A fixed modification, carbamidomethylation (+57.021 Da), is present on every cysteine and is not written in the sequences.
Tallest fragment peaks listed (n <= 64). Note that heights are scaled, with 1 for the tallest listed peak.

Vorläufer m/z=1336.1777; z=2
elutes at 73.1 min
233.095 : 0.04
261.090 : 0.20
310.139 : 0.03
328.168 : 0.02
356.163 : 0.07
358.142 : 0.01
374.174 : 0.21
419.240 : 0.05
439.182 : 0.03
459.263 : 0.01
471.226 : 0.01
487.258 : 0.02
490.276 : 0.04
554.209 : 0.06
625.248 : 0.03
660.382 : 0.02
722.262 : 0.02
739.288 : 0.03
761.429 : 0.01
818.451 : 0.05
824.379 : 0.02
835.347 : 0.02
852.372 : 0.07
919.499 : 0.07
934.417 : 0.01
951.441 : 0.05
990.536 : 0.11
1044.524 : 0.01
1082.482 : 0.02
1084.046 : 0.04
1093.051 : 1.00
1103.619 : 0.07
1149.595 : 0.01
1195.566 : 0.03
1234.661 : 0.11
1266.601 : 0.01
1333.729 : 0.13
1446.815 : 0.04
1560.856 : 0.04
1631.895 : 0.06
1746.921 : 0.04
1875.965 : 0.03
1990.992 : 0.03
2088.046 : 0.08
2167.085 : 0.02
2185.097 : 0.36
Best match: EMLLPPDEDANIVMLATGTGIAPFR (99%)
Mods: none; Calculated monoisotopic mass: 2670.3397 Da; Bond coverage: 20 of 24; Protein: Ferredoxin--NADP reductase (petH, Q55318); Observed mass: 2670.341 Da; Residues whose order the peaks leave open: E1-M2, G20-I21, P23-R25
Interpreted peaks: 419.240 y(3)+ | 490.276 y(4)+ | 660.382 y(6)+ | 761.429 y(7)+ | 818.451 y(8)+ | 919.499 y(9)+ | 990.536 y(10)+ | 1103.619 y(11)+ | 1234.661 y(12)+ | 1333.729 y(13)+ | 1446.815 y(14)+ | 1560.856 y(15)+ | 1631.895 y(16)+ | 1746.921 y(17)+ | 1875.965 y(18)+ | 1990.992 y(19)+ | 2088.046 y(20)+ | 1044.524 y(20)++ | 2185.097 y(21)+ | 1093.051 y(21)++ | 1149.595 y(22)++ | 261.090 b(2)+ | 374.174 b(3)+ | 487.258 b(4)+ | 2167.085 y(21)-H2O+ | 1084.046 y(21)-H2O++ | 356.163 b(3)-H2O+ | 233.095 a(2)+ | 459.263 a(4)+ | 310.139 int(PPD) | 439.182 int(PPDE) | 554.209 int(PPDED) | 625.248 int(PPDEDA)

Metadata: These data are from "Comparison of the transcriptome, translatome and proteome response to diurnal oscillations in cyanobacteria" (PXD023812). Sample origin: Synechocystis sp. PCC 6803 substr. GT-I. Peptides were produced with trypsin as the protease. MS/MS on Q Exactive HF, fragmentation by HCD.